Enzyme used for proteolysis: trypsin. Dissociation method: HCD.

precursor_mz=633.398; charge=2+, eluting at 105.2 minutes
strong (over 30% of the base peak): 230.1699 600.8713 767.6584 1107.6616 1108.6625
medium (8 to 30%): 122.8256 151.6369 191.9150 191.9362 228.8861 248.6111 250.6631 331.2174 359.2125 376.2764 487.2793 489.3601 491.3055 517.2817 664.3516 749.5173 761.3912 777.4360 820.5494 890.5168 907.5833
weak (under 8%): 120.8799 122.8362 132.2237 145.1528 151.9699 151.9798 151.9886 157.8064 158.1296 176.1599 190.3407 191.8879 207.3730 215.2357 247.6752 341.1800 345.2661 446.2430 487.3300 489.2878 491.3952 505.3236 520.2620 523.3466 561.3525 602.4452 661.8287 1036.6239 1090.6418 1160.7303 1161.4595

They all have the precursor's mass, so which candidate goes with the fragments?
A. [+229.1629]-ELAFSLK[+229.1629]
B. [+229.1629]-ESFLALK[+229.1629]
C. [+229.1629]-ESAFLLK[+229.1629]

Answer: C

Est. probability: 99%
Assignments: intact tag (230.1699), y1 (376.2764), b1 (359.2125), b5 (777.4360), b6 (890.5168), b3 (517.2817), y6 (907.5833), y2 (489.3601), b4 (664.3516), y5 (820.5494), y4 (749.5173), a1 (331.2174), y3 (602.4452), b2 (446.2430), a3 (489.2878)